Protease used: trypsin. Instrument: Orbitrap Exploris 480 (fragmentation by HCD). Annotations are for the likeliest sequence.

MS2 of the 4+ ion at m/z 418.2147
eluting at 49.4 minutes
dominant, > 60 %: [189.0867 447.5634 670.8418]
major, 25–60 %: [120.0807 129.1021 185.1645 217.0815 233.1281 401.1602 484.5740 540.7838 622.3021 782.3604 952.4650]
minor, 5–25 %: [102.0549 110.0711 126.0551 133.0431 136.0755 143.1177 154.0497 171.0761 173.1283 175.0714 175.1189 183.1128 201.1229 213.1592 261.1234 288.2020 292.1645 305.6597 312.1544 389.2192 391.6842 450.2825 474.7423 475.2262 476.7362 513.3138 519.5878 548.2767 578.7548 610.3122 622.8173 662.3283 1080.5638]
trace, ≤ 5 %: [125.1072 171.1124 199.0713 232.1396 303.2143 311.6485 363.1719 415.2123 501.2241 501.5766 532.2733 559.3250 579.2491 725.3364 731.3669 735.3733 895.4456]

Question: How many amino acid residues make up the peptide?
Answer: 14 residues in total.

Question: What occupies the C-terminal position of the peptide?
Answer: Arginine (R)

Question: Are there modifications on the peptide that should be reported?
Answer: Yes: carbamidomethylation on C11.

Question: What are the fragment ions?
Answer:
175.12  y1
303.21  y2
450.28  y3
610.31  y4
305.66  y4 2+
725.34  y5
363.17  y5 2+
782.36  y6
391.68  y6 2+
895.45  y7
952.47  y8
476.74  y8 2+
1080.56  y9
540.78  y9 2+
415.21  y10 3+
670.84  y11 2+
447.56  y11 3+
519.59  y13 3+
201.12  b2
532.27  y9-NH3 2+
662.33  y11-NH3 2+
183.11  b2-H2O
312.15  b3-H2O
173.13  a2
143.12  int(GI-CO)
171.11  int(GI)
189.09  int(SE-CO)
199.07  int(SE-H2O)
217.08  int(SE)
233.13  int(PY-CO)
261.12  int(PY)
292.16  int(YK)
389.22  int(PYK)
559.33  int(PYKGI)
102.05  imm. E
120.08  imm. F
133.04  imm. C(cam)
136.08  imm. Y

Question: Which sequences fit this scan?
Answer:
1) LSEPYKGIGDC[+57.0215]FKR | secure, 99%